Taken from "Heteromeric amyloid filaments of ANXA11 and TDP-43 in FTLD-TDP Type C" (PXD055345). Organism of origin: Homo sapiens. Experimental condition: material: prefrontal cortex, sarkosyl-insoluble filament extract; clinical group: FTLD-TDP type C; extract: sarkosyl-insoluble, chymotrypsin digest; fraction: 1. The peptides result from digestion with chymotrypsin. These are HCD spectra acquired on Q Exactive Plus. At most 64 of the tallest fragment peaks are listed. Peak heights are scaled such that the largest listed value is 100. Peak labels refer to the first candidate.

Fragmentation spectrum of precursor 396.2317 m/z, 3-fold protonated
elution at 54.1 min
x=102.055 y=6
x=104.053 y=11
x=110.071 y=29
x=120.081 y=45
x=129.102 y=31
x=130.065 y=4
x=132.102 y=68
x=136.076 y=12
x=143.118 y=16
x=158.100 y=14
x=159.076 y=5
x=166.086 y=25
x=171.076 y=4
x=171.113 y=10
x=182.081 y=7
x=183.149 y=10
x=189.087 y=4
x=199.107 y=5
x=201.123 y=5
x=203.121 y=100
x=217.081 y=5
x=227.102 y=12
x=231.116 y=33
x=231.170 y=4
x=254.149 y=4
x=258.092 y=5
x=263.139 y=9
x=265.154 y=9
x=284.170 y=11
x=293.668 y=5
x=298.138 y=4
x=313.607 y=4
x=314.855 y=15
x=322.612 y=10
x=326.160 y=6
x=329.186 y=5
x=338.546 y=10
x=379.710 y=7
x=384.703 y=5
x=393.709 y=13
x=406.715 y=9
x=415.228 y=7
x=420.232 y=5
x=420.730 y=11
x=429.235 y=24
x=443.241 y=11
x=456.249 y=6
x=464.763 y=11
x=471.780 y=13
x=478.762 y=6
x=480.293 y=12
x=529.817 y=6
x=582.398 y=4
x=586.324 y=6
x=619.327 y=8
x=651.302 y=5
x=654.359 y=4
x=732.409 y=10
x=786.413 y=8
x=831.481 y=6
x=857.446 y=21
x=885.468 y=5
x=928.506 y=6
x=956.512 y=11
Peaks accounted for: y1 +L (132.102) | y2 +V (231.170) | b5 (586.324) | b5²⁺ (293.668) | b7 +EA (786.413) | b7²⁺ (393.709) | b8 +V (885.468) | b8²⁺ (443.241) | b9 +A (956.512) | b9²⁺ (478.762) | b7-H2O²⁺ (384.703) | Imm-E (102.055)
Sequence: RSKVDEAVAVL
Assignment confidence: secure, 99%
Lower-ranked matches: nothing close
Mods: none; Matched intensity: 18%; Order not fixed by the main ion series: R1-D5, E6-A7